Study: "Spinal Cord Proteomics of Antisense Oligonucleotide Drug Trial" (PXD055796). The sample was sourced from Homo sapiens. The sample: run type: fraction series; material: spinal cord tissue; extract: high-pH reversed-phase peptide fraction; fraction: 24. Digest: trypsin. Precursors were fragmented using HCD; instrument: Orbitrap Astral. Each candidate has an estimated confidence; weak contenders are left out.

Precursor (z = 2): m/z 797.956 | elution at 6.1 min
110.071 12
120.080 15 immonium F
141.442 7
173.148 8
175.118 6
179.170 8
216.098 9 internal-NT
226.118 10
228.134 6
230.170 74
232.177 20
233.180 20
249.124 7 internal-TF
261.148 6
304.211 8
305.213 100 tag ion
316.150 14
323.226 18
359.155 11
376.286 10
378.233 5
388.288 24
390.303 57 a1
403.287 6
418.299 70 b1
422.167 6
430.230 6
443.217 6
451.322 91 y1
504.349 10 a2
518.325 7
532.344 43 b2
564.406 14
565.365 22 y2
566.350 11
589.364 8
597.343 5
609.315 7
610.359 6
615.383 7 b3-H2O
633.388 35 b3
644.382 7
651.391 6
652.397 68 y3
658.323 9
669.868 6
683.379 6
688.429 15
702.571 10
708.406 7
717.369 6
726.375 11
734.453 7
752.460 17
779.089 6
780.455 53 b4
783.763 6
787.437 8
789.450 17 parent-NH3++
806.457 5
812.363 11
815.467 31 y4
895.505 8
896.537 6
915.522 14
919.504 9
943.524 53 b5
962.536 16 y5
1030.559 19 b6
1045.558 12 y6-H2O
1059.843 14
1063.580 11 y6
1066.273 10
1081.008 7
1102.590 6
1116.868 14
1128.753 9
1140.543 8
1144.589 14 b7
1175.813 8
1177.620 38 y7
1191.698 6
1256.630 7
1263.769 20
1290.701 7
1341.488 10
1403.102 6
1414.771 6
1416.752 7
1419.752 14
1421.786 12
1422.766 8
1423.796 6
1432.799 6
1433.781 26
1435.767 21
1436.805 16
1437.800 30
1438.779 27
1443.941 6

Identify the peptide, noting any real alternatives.
[TMTpro]-INTFYSNK[TMTpro]
Probability correct: 99%

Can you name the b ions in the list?
b1, b2, b3, b4, b5, b6 and b7.